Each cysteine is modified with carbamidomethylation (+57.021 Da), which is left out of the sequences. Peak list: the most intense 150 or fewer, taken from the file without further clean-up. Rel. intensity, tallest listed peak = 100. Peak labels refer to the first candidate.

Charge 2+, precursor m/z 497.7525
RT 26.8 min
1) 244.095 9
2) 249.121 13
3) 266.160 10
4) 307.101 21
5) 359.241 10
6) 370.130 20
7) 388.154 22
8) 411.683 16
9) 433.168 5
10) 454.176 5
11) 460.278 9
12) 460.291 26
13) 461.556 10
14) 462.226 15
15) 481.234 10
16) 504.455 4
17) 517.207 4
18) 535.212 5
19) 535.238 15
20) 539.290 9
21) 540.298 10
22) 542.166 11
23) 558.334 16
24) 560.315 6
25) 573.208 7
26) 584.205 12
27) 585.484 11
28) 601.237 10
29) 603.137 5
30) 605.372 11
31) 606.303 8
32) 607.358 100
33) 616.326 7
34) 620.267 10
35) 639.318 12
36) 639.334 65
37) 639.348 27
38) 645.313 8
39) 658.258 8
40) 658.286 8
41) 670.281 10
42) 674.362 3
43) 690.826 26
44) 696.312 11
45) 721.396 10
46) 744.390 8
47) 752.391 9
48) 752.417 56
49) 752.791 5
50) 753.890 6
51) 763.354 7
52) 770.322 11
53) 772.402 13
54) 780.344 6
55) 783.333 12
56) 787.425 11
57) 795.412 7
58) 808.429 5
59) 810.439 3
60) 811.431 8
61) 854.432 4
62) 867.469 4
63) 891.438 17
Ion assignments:
| m/z | ion |
|---|---|
| 607.358 | y5 |
| 460.291 | y4 |
| 388.154 | b4 |
| 370.130 | b4-H2O |
| 721.396 | y6 |
| 359.241 | y3 |
| 808.429 | y7 |
| 535.212 | b5 |
| 517.207 | b5-H2O |
Ranking:
1. EGSNFTIAR | 0.99
Molecular formula: C42H67N13O15; Monoisotopic mass: 993.4880 Da; Measured neutral mass: 993.490 Da

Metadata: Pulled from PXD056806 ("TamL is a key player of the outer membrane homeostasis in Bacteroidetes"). The sample derives from Flavobacterium johnsoniae. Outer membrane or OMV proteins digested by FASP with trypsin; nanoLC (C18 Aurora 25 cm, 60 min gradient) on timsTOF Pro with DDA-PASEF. The sample: medium: CYE medium. The enzyme used for digestion was trypsin. The instrument was timsTOF Pro.